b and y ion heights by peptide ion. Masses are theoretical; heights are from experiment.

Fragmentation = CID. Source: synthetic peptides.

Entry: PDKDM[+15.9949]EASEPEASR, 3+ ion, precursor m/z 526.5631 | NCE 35
175.119 [1] = y1+
213.087 [2] = b2+
262.151 [2] = y2+
280.145 [45] = y5++
333.188 [10] = y3+
366.647 [2] = b6++
388.183 [4] = y7++
402.166 [19] = b7++
445.682 [4] = b8++
456.209 [3] = b4+
462.231 [12] = y4+
488.223 [3] = y9++
510.203 [54] = b9++
558.729 [2] = b10++
559.283 [100] = y5+
561.740 [5] = y10++
603.244 [2] = b5+
623.251 [2] = b11++
683.301 [4] = y12++
688.326 [8] = y6+
732.287 [5] = b6+
740.815 [7] = y13++
775.358 [17] = y7+
803.324 [7] = b7+
846.395 [2] = y8+
890.356 [3] = b8+
1019.399 [15] = b9+

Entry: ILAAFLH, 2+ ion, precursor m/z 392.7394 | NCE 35
227.175 [43] = b2+
298.213 [5] = b3+
336.197 [1] = y6++
369.250 [2] = b4+
416.229 [4] = y3+
487.266 [8] = y4+
558.303 [100] = y5+
671.388 [6] = y6+

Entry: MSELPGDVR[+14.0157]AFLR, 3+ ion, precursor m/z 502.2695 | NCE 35
219.080 [8] = b2+
348.122 [9] = b3+
388.250 [38] = y6++
445.764 [2] = y7++
461.206 [15] = b4+
474.275 [6] = y8++
522.801 [100] = y9++
579.343 [30] = y10++
643.864 [81] = y11++
687.380 [59] = y12++
730.308 [7] = b7+

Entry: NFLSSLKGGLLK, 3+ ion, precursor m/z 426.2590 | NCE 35
147.113 [1] = y1+
260.197 [2] = y2+
262.119 [2] = b2+
373.281 [3] = y3+
395.727 [3] = b7++
430.302 [2] = y4+
451.787 [4] = y9++
487.324 [22] = y5+
509.290 [100] = b10++
565.832 [11] = b11++
581.863 [5] = y11++

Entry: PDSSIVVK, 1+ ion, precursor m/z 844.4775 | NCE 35
300.119 [38] = b3+
345.250 [17] = y3+
387.151 [19] = b4+
458.334 [6] = y4+
500.235 [33] = b5+
545.366 [5] = y5+
599.304 [79] = b6+
632.398 [100] = y6+
698.372 [42] = b7+
747.425 [4] = y7+

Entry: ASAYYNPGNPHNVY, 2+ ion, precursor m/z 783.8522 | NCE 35
393.177 [6] = b4+
449.214 [1] = y8++
532.251 [6] = y4+
556.240 [13] = b5+
587.767 [2] = y10++
629.304 [73] = y5+
643.781 [3] = b12++
669.299 [14] = y11++
670.283 [30] = b6+
693.315 [74] = b13++
704.818 [9] = y12++
743.347 [12] = y6+
748.334 [2] = y13++
767.336 [2] = b7+
800.369 [5] = y7+
824.357 [9] = b8+
897.421 [100] = y8+
938.400 [41] = b9+
1011.464 [52] = y9+
1172.512 [1] = b11+
1174.528 [23] = y10+
1286.555 [2] = b12+
1337.591 [3] = y11+